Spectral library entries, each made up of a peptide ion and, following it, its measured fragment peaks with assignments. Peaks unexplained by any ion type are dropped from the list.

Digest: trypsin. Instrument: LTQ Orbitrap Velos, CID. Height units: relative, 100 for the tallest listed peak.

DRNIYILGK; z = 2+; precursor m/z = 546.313
<488.800, 100> = y8^2
<888.492, 36> = b7
<775.408, 29> = b6
<317.218, 18> = y3
<204.134, 13> = y2
<945.514, 13> = b8
<662.323, 8> = b5
<537.309, 6> = precursor-H2O^2
<537.804, 5> = precursor-NH3^2
<593.365, 5> = y5
<430.303, 5> = y4
<186.123, 5> = y2-H2O
<499.261, 4> = b4
<820.489, 3> = y7
<480.283, 3> = y8-NH3^2
<747.409, 2> = a6
<272.135, 2> = b2
<706.448, 1> = y6
<871.474, 1> = b7-NH3
<255.107, 1> = b2-NH3
<388.209, 1> = b6^2
<187.108, 1> = y2-NH3
Assignment confidence: 0.99

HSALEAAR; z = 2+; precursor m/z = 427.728
<418.721, 100> = precursor-H2O^2
<175.119, 12> = y1
<630.356, 12> = y6
<225.098, 7> = b2
<717.389, 6> = y7
<317.193, 4> = y3
<559.319, 3> = y5
<446.235, 2> = y4
Assignment confidence: 0.99